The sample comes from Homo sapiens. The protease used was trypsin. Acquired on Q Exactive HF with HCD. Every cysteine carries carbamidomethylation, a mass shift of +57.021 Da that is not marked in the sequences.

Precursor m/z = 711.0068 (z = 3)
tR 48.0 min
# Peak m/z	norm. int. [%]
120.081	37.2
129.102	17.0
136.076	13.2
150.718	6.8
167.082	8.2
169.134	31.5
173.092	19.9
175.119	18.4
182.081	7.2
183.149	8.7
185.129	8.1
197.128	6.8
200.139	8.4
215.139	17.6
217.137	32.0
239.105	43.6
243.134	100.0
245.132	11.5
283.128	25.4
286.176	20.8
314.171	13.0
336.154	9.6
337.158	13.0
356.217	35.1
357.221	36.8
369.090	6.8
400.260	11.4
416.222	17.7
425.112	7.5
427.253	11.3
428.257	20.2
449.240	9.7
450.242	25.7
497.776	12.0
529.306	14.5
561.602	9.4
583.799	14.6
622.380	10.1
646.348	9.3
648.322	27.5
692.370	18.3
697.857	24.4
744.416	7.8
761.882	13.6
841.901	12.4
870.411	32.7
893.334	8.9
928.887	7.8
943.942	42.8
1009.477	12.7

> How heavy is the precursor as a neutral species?
2129.999 Da, found by subtracting 1.00728 from the m/z and multiplying the difference by 3.

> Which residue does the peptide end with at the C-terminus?
Arginine (R)

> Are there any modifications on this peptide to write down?
No, there is none to report.

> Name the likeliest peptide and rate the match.
LMFGCQVEGDAAETPPRPR (confidence 99%)

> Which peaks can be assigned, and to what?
{"imm(F)": 120.081, "y1": 175.119, "a2": 217.137, "b2": 245.132, "y9²⁺": 497.776, "y11²⁺": 583.799, "y5": 622.380, "y12²⁺": 648.322, "y13²⁺": 697.857, "y14²⁺": 761.882, "y15²⁺": 841.901, "y16²⁺": 870.411, "y17²⁺": 943.942, "y18²⁺": 1009.477}

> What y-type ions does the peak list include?
y1, y5, y9, y11, y12, y13, y14, y15, y16, y17 and y18.

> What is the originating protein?
Dual specificity mitogen-activated protein kinase kinase 1 (MAP2K1, Q02750), residues 273 to 291.